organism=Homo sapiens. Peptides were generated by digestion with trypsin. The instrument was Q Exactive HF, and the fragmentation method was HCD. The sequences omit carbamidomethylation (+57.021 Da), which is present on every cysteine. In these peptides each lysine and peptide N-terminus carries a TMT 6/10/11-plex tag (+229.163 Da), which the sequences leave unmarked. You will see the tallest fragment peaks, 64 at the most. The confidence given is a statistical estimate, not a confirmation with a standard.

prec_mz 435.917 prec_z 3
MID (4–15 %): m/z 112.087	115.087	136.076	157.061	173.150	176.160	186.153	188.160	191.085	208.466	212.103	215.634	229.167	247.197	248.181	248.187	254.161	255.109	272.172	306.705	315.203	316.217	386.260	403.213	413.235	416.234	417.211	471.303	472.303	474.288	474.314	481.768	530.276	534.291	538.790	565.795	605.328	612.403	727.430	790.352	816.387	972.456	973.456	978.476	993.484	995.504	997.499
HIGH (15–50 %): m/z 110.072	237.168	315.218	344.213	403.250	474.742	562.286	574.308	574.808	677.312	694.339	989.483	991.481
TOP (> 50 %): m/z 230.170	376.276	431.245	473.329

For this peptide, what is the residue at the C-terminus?
Lysine [K].

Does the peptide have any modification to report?
None.

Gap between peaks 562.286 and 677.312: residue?
The gap equals 115.026 and corresponds to aspartate (D), which has a residue mass of 115.027.

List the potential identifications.
* NSMDRPK, 99%

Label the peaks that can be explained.
  112.09 imm. R-NH3
  230.17 whole tag
  237.17 y2++
  254.16 internal RP
  306.71 y3-NH3++
  315.22 y3++
  316.22 a1
  344.21 b1
  376.28 y1
  403.25 a2
  413.24 b2-H2O
  417.21 b5++
  431.25 b2
  473.33 y2
  481.77 y6++
  534.29 a3
  562.29 b3
  612.40 y3-NH3
  677.31 b4
  727.43 y4-NH3
  816.39 b5-NH3

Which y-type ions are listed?
y1, y2, y3 and y6.

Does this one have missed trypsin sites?
No, none.

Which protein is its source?
Ensconsin (MAP7, Q14244), residues 267 to 273.